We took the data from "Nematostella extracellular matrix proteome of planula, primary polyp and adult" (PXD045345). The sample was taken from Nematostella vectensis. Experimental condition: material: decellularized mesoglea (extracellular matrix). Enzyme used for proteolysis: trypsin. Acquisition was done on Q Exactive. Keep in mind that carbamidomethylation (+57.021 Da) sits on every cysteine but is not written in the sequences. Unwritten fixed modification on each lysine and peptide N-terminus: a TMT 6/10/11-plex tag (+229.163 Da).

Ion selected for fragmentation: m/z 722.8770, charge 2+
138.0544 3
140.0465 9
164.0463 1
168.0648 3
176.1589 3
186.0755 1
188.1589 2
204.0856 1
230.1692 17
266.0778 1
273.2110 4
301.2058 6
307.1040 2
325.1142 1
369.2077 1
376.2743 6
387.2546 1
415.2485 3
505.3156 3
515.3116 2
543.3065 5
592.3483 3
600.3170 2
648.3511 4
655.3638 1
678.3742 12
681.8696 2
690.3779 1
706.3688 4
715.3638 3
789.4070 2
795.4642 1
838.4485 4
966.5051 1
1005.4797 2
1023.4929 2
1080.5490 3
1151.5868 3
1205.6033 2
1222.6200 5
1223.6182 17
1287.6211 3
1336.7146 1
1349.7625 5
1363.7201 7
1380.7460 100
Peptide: ANQYM(ox)SEK (probable)
Modified residues: oxidation on M5
Theoretical neutral mass: 1443.7434 Da
Error: -2.7 ppm
Matched intensity: 30%
Backbone bonds with an ion: 7 of 7
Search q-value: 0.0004
From protein: Endophilin-A (NEMVEDRAFT_v1g194841, A7SYP4)
Fragment matches: cleaved tag = 230.1692, a1+ = 273.2110, b1+ = 301.2058, y1+ = 376.2743, a2+ = 387.2546, b2+ = 415.2485, y2+ = 505.3156, a3+ = 515.3116, b3+ = 543.3065, y3+ = 592.3483, a4+ = 678.3742, b4+ = 706.3688, b5-CH4SO+ = 789.4070, y5-CH4SO+ = 838.4485, y6-CH4SO+ = 966.5051, b7-CH4SO+ = 1005.4797, y7-CH4SO+ = 1080.5490